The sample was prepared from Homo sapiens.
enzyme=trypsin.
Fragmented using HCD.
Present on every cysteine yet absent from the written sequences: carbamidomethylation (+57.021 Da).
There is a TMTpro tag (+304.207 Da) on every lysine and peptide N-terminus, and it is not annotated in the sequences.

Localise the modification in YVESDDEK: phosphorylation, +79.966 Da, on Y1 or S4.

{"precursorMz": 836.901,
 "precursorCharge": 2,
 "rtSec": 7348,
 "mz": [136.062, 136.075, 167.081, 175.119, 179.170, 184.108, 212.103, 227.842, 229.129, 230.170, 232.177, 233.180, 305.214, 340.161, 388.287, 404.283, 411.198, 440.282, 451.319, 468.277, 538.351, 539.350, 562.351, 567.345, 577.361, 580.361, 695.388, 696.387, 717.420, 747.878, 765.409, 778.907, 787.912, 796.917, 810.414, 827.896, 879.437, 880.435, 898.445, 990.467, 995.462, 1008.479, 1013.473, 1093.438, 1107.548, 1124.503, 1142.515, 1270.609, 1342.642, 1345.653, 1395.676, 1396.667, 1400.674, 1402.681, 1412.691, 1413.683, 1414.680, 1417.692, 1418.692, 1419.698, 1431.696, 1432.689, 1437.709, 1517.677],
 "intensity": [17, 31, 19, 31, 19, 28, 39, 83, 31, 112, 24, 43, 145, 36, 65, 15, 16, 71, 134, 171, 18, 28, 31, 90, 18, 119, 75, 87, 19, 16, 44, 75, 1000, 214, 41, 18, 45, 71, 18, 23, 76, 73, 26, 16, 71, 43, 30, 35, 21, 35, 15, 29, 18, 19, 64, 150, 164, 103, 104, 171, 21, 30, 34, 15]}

Modification site S4, peptide YVES(+79.97)DDEK. Agreement with b1 at 468.277, b2 at 567.345 and b3 at 696.387 is found for S4 but not for Y1.

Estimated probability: 0.99
Matched peaks: 787.912 prec-H3PO4 2+ | 468.277 b1 | 305.214 tag ion | 451.319 y1 | 580.361 y2 | 567.345 b2 | 696.387 b3 | 995.462 b6-H3PO4 | 695.388 y3 | 1008.479 y6-H3PO4 | 880.435 b5-H3PO4 | 440.282 a1 | 1107.548 y7-H3PO4 | 879.437 y5-H3PO4 | 765.409 b4-H3PO4 | 1124.503 b7-H3PO4 | 810.414 y4 | 136.075 immonium Y | 562.351 y2-H2O | 539.350 a2 | 827.896 prec-H2O 2+ | 1093.438 b6